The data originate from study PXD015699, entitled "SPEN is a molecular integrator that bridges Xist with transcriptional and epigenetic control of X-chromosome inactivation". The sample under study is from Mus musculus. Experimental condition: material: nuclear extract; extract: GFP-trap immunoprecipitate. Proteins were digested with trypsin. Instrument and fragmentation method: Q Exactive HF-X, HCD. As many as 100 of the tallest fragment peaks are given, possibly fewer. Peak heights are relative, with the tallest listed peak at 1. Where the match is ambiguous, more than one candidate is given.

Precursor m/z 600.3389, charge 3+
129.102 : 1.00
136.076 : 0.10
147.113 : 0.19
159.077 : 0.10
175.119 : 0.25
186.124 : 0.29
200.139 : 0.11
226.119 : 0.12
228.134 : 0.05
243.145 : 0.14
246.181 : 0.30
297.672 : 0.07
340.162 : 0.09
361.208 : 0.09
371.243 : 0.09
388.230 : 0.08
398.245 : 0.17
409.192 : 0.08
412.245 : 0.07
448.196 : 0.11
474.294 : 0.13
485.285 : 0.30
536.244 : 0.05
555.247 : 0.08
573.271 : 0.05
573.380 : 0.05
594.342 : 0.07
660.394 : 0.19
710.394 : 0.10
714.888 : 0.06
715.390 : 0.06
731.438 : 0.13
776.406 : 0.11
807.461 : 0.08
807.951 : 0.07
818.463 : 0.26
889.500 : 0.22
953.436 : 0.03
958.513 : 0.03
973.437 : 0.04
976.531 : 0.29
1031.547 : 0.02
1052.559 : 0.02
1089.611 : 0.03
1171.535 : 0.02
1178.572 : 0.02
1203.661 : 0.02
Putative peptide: GKGKPQNLSASASVLDVK
Certainty: very strong
PTMs: none
Precursor mass error: +0.0 ppm
Share of listed intensity explained: 68%
Bond coverage: 13 of 17
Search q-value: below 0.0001
Protein's organism: Mus musculus
Observed mass: 1797.995 Da
Marked peaks: 129.102 y(1)-H2O, 147.113 y(1), 159.077 internal SA, 186.124 b(2), 200.139 internal NL-CO, 226.119 b(3)-NH3, 228.134 internal NL, 243.145 b(3), 246.181 y(2), 340.162 internal PQN, 361.208 y(3), 371.243 b(4), 412.245 b(8)^2+, 474.294 y(4), 594.342 prec-H2O^3+, 660.394 y(6), 710.394 b(7), 714.888 y(14)^2+, 715.390 y(14)^2+ 13C, 818.463 y(8), 889.500 y(9), 958.513 y(10)-H2O, 976.531 y(10), 1089.611 y(11), 1203.661 y(12)